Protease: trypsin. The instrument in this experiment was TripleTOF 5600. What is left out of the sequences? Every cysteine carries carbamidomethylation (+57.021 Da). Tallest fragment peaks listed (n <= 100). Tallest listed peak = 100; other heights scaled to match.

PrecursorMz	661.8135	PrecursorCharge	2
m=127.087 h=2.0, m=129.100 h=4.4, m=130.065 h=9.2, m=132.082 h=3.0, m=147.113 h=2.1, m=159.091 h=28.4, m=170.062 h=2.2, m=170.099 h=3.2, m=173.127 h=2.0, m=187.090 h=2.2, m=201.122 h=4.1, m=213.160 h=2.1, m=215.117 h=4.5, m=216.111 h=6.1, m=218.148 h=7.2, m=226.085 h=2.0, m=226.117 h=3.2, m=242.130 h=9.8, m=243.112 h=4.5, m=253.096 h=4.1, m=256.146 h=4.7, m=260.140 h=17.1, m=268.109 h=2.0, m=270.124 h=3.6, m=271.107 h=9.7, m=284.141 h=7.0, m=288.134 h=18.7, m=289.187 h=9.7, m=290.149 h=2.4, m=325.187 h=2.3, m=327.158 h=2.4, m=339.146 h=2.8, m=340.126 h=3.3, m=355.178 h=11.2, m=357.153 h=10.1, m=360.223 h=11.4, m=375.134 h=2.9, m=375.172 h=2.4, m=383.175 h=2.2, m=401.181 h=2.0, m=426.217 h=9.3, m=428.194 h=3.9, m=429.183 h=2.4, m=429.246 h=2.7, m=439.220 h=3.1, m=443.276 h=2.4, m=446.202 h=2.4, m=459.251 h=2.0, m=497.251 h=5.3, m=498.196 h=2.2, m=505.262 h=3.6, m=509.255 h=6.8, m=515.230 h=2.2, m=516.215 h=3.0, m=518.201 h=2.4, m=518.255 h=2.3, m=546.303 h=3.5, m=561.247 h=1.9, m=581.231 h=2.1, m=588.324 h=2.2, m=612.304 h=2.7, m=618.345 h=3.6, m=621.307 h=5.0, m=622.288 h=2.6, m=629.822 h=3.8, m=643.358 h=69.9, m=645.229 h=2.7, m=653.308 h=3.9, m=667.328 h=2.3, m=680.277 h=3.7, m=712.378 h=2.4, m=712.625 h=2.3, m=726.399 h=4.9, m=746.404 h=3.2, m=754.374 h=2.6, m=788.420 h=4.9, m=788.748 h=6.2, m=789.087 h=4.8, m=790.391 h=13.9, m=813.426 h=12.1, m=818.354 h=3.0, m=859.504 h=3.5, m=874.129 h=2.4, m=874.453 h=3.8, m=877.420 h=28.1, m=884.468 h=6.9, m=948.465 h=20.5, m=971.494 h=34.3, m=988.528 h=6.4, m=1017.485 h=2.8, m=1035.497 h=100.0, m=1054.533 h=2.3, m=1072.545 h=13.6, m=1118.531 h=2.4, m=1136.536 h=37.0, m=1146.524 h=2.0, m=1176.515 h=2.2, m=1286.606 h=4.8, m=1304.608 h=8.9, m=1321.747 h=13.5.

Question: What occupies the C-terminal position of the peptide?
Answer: That is lysine (K).

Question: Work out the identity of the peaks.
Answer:
m/z 147.11: y1 +K
m/z 218.15: y2 +A
m/z 289.19: y3 +A
m/z 360.22: y4 +A
m/z 546.30: y5 +W
m/z 643.36: y6 +P
m/z 790.39: y7 +M[Oxidation]
m/z 877.42: y8 +S
m/z 439.22: y8^2+
m/z 948.47: y9 +A
m/z 1035.50: y10 +S
m/z 518.26: y10^2+
m/z 1136.54: y11 +T
m/z 288.13: b2 +WT
m/z 375.17: b3 +S
m/z 446.20: b4 +A
m/z 680.28: b6 +SM[Oxidation]
m/z 1176.52: b11
m/z 201.12: y2-17
m/z 726.40: y7-64
m/z 813.43: y8-64
m/z 884.47: y9-64
m/z 971.49: y10-64
m/z 1017.49: y10-18
m/z 509.26: y10-18^2+
m/z 1072.55: y11-64
m/z 1118.53: y11-18
m/z 270.12: b2-18
m/z 357.15: b3-18
m/z 428.19: b4-18
m/z 515.23: b5-18
m/z 260.14: a2
m/z 653.31: precursor-17^2+
m/z 256.15: int. PW-28
m/z 284.14: int. PW
m/z 355.18: int. PWA
m/z 497.25: int. PWAAA
m/z 159.09: immonium W

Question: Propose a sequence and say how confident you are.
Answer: WTSASM[Oxidation]PWAAAK, confident, 99%

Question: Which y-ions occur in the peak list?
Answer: y1, y2, y3, y4, y5, y6, y7, y8, y9, y10 and y11.

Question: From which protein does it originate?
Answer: Isoaspartyl peptidase/L-asparaginase (ASRGL1, A0A4X1VGM4), residues 291 to 302 (shared; other genes: 3).

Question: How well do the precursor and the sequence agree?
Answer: Theory gives m/z 661.8135; the error is then 0.0 ppm.